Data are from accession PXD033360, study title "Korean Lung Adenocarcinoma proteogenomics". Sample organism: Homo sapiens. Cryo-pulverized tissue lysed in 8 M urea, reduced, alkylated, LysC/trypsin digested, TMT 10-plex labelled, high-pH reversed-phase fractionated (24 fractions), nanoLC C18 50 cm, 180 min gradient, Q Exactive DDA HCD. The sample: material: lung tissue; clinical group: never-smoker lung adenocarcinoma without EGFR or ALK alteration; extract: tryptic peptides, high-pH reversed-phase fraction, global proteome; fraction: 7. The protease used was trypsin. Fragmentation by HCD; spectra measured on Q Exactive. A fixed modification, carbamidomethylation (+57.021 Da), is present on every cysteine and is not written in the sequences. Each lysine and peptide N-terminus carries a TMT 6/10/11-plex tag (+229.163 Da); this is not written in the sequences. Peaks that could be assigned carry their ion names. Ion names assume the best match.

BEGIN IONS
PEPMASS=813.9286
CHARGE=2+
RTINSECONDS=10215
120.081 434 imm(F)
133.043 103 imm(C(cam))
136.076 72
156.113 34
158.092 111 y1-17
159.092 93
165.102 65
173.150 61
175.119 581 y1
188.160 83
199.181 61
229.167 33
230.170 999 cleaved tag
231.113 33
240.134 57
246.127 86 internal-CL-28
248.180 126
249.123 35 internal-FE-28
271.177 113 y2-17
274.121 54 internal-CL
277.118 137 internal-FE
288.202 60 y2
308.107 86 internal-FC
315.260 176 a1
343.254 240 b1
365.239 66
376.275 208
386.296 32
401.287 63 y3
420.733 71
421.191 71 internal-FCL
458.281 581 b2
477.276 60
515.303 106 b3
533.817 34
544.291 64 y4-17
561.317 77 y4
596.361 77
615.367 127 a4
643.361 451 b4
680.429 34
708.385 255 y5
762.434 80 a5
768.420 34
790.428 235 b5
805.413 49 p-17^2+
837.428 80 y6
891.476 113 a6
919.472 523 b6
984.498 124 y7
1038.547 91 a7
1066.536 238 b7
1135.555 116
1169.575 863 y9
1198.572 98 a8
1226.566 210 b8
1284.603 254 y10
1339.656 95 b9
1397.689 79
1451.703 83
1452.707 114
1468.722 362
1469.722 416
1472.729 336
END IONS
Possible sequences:
1) LDGQFEFCLLR (99%)
Modifications: only the fixed ones; Precursor error: -0.7 ppm